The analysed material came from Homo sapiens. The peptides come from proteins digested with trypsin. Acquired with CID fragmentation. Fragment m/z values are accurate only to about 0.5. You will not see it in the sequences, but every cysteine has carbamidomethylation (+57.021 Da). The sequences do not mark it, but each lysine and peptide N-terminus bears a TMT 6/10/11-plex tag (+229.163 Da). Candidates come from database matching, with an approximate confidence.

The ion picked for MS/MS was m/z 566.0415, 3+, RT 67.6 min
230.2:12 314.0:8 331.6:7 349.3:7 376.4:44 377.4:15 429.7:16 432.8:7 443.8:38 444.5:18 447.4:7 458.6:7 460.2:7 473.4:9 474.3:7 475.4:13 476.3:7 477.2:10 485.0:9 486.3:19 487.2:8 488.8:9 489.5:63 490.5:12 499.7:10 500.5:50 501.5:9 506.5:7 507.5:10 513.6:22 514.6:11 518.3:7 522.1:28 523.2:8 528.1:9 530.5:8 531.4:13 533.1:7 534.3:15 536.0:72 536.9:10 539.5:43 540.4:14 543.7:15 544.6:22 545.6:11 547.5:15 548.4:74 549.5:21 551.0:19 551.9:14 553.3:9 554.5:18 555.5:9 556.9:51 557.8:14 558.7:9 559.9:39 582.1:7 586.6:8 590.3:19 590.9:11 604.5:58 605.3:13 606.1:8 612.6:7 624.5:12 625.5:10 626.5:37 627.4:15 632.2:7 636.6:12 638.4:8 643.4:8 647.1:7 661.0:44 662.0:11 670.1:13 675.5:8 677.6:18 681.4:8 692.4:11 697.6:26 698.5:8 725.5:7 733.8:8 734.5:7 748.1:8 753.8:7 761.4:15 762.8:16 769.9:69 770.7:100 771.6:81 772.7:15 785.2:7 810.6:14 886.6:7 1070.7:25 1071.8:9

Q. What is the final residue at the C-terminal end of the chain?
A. Lysine [K].

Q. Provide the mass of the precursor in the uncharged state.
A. 1695.103 Da, from (m/z − 1.00728) × 3.

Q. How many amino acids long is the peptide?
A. 9 residues.

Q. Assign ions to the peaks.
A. y1 +K 376.4 | y2 +L 489.5 | y3 +H 626.5 | y4 +A 697.6 | y4++ 349.3 | y5 +I 810.6 | y8++ +KGE 677.6 | b4 886.6 | b4++ 443.8 | b5++ +I 500.5 | b6 +A 1070.7 | b6++ 536.0 | b7++ +H 604.5 | b8++ +L 661.0 | y1 isotope 377.4 | y2 isotope 490.5 | y3 isotope 627.4 | y4 isotope 698.5 | b6 isotope 1071.8

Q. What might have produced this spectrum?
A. LKGEIAHLK (very strong)